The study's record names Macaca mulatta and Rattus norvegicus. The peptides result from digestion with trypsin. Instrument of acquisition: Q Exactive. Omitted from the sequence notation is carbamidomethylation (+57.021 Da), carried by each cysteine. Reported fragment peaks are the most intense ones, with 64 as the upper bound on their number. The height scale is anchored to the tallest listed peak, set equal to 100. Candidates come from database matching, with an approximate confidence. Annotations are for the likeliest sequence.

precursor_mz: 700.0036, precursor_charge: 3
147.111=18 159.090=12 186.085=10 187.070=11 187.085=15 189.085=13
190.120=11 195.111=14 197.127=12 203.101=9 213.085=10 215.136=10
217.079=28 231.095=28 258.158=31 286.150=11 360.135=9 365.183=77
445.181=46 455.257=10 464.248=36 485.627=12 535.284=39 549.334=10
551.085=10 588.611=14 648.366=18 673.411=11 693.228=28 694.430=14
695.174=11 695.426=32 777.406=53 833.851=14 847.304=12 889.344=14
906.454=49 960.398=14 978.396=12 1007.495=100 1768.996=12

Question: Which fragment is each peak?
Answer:
147.111,y1
189.085,a2
197.127,int. LT-18
203.101,int. TE-28
213.085,int. TE-18
215.136,int. LT
217.079,b2
231.095,int. TE
360.135,int. TEE
365.183,y3
464.248,y4
535.284,y5
648.366,y6
693.228,b6
777.406,y7
889.344,b8-18
906.454,y8
978.396,b9
1007.495,y9

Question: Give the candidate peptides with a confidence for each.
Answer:
* SEM[+15.9949]EEALTAITEELAVSMK, confident

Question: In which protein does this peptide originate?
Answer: Neurofilament medium polypeptide (NEFM, F6XT64, Macaca mulatta), residues 468 to 486; number of other genes with the same peptide: 1.

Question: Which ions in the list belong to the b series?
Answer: b2, b6 and b9.